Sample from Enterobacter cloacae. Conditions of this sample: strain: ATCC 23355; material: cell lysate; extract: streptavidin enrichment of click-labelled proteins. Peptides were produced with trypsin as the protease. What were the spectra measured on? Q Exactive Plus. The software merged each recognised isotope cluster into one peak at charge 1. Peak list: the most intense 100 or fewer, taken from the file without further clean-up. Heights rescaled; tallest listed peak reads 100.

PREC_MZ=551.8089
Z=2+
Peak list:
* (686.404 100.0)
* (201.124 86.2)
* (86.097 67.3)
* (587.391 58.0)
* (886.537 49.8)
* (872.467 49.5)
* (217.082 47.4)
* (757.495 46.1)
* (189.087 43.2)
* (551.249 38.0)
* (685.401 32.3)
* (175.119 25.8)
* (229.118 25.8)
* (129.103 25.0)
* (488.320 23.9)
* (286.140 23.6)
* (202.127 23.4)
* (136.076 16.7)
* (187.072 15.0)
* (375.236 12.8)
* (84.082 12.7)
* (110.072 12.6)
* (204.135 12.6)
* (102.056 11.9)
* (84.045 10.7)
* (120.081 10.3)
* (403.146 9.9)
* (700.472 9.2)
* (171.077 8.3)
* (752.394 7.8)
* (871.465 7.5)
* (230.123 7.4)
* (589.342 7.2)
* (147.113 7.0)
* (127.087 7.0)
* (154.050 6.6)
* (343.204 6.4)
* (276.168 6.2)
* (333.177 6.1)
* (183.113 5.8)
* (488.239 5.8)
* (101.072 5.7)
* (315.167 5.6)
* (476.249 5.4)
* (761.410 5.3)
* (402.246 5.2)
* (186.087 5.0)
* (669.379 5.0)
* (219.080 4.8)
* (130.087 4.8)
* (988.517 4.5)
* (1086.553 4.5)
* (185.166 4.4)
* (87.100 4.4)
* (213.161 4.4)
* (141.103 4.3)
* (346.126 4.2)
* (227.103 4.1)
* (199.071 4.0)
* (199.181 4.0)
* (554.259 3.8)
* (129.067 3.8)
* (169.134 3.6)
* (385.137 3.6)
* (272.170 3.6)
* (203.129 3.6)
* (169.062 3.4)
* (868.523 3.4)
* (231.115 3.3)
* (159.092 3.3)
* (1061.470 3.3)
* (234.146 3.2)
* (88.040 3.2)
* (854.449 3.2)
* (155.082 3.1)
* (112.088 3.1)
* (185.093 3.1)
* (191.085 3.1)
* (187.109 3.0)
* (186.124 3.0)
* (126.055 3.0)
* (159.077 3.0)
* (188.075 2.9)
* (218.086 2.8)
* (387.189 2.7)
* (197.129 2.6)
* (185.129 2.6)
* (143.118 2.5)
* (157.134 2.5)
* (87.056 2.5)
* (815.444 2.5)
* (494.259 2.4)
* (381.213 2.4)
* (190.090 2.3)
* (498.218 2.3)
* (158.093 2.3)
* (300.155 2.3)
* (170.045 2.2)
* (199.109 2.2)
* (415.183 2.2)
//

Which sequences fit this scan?
#1 SEEGIVLVTR 99%

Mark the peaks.
m/z 86.097: imm L/I
m/z 587.391: y5
m/z 886.537: y8
m/z 217.082: b2
m/z 757.495: y7
m/z 189.087: a2
m/z 175.119: y1
m/z 488.320: y4
m/z 375.236: y3
m/z 102.056: imm E
m/z 84.045: imm E-H2O
m/z 403.146: b4
m/z 700.472: y6
m/z 276.168: y2
m/z 87.100: imm L/I M+1
m/z 346.126: b3
m/z 199.071: b2-H2O
m/z 385.137: b4-H2O
m/z 868.523: y8-H2O
m/z 112.088: imm R-NH3
m/z 218.086: b2 M+1
m/z 190.090: a2 M+1
m/z 498.218: b5-H2O
m/z 158.093: y1-NH3
m/z 300.155: internal EGI

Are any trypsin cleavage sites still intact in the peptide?
None.